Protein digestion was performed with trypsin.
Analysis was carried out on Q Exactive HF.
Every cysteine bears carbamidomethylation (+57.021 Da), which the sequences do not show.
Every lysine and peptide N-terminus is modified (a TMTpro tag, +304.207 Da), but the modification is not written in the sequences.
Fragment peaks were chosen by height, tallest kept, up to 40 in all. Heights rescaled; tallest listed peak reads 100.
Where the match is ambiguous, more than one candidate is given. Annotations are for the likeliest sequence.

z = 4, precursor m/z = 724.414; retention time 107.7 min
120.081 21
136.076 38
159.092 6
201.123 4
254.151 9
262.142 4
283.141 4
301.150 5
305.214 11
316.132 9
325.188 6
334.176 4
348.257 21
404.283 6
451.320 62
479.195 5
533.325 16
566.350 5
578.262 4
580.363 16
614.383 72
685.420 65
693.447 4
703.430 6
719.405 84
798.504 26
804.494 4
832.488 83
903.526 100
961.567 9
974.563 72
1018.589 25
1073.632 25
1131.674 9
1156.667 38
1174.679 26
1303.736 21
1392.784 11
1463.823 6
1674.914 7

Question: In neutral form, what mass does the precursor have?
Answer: First m/z − 1.00728, then × 4: 2893.627 Da.

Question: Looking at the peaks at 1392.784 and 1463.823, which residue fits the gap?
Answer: For a gap of 71.039, the match is alanine (A), with residue mass 71.037.

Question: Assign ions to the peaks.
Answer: b5+ = 903.53, b3+ = 719.41, b4+ = 832.49, y2+ = 614.38, b6+ = 974.56, y3+ = 685.42, y1+ = 451.32, b8-H2O+ = 1156.67, imm(Y) = 136.08, b8+ = 1174.68, y4+ = 798.50, b7+ = 1073.63, y6+ = 1018.59, b9-H2O+ = 1303.74, imm(F) = 120.08, b2+ = 533.33, tag ion = 305.21, b10+ = 1392.78, internal EW = 316.13, y5+ = 961.57, y7+ = 1131.67, b14-H2O+ = 1674.91, b1+ = 404.28, imm(W) = 159.09, b11+ = 1463.82, internal AAGT = 301.15, internal LGY = 334.18, a4+ = 804.49, internal VT = 201.12

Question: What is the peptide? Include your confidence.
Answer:
- VEWIAAVTFAAGTAALGYLAYK 0.99

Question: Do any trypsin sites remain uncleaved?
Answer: There are none.

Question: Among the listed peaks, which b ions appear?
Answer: b1, b2, b3, b4, b5, b6, b7, b8, b10 and b11.